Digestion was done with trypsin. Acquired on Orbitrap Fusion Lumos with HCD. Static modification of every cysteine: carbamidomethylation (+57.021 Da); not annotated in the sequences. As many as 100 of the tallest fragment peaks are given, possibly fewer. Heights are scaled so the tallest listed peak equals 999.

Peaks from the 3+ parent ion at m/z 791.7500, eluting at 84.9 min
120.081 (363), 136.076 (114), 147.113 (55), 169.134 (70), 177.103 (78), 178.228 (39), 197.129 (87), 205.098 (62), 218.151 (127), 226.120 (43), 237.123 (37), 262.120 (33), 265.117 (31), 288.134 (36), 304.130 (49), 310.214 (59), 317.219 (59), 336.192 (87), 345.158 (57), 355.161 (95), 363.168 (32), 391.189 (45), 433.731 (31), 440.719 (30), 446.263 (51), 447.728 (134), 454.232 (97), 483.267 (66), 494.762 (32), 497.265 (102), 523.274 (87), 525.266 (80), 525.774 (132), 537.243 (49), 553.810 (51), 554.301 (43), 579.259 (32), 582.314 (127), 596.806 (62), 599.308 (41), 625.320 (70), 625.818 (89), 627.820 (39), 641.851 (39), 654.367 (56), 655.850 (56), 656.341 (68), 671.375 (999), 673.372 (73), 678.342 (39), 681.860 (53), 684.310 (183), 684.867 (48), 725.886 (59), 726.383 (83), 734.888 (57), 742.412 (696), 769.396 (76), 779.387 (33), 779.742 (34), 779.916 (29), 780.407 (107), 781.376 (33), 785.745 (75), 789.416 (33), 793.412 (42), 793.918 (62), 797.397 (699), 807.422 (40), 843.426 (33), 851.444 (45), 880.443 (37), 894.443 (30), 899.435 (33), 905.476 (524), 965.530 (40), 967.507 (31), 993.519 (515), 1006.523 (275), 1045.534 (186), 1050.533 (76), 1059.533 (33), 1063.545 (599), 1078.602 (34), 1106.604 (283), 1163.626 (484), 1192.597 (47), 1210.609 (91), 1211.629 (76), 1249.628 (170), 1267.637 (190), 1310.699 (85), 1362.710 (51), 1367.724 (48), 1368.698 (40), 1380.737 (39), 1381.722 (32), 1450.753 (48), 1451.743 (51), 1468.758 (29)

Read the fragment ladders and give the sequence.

The precursor's neutral mass is 2372.228 Da, given m/z 791.7500 and charge 3+.

y series, C-terminal residue first, counted from water plus a proton (19.018):
y1 147.113: +128.095 = K
y2 218.151: +71.038 = A
y3 317.219: +99.068 = V
y4 446.263: +129.044 = E
y6 671.375: +225.112 = possibly P + Q (order not shown)
y7 742.412: +71.037 = A
y8 905.476: +163.064 = Y
y9 1006.523: +101.047 = T
y10 1063.545: +57.022 = G
y11 1210.609: +147.064 = F
y12 1267.637: +57.028 = G
What is left from the last y ion to MH+: 1105.60 = a stretch of undetermined residues

b series, N-terminal residue first, counted from a proton (1.007):
b(n) 537.243: +536.236 = a stretch of undetermined residues
b(n) 684.310: +147.067 = F
b(n) 797.397: +113.087 = L/I
b(n) 894.443: +97.046 = P
b(n) 993.519: +99.076 = V
b(n) 1106.604: +113.085 = L/I
b(n) 1163.626: +57.022 = G
b(n) 1310.699: +147.073 = F
b(n) 1367.724: +57.025 = G
b(n) 1468.758: +101.034 = T

These steps get as far as [gap 536.236]FLPVLGFGTYA[gap 225.112]EVAK, leaving the gaps open. L stands for leucine or isoleucine, which have the same mass.

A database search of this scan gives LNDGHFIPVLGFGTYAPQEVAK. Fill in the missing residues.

536.236: LNDGH, 536.234 by calculation
225.112: PQ, 225.111 by calculation
Calculated mass 2372.216 Da; observed 2372.228 Da.

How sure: 99%
Identified fragments: 147.113 -> y1 +K, 218.151 -> y2 +A, 317.219 -> y3 +V, 446.263 -> y4 +E, 671.375 -> y6 +PQ, 336.192 -> y6 2+, 742.412 -> y7 +A, 905.476 -> y8 +Y, 1006.523 -> y9 +T, 1063.545 -> y10 +G, 1210.609 -> y11 +F, 1267.637 -> y12 +G, 537.243 -> b5, 684.310 -> b6 +F, 797.397 -> b7 +I, 894.443 -> b8 +P, 447.728 -> b8 2+, 993.519 -> b9 +V, 497.265 -> b9 2+, 1106.604 -> b10 +L, 553.810 -> b10 2+, 1163.626 -> b11 +G, 582.314 -> b11 2+, 1310.699 -> b12 +F, 655.850 -> b12 2+, 1367.724 -> b13 +G, 1468.758 -> b14 +T, 734.888 -> b14 2+, 494.762 -> y9-H2O 2+, 1045.534 -> y10-H2O, 523.274 -> y10-H2O 2+, 1192.597 -> y11-H2O, 596.806 -> y11-H2O 2+, 1249.628 -> y12-H2O, 625.320 -> y12-H2O 2+, 1362.710 -> y13-H2O, 681.860 -> y13-H2O 2+, 779.916 -> y15-H2O 2+, 780.407 -> y15-NH3 2+, 779.387 -> b7-H2O, 1450.753 -> b14-H2O, 1451.743 -> b14-NH3, 725.886 -> b14-H2O 2+, 843.426 -> b16-NH3 2+, 965.530 -> a9, 1078.602 -> a10, 785.745 -> precursor-H2O 3+, 169.134 -> int(PV-CO), 177.103 -> int(GF-CO), 197.129 -> int(PV), 205.098 -> int(GF), 226.120 -> int(PQ), 237.123 -> int(TY-CO), 262.120 -> int(GFG), 265.117 -> int(TY), 310.214 -> int(IPV), 355.161 -> int(PQE), 363.168 -> int(GFGT), 454.232 -> int(PQEV), 525.266 -> int(PQEVA), 120.081 -> imm F, 136.076 -> imm Y, 625.818 -> y12-H2O 2+ isotope, 726.383 -> b14-H2O 2+ isotope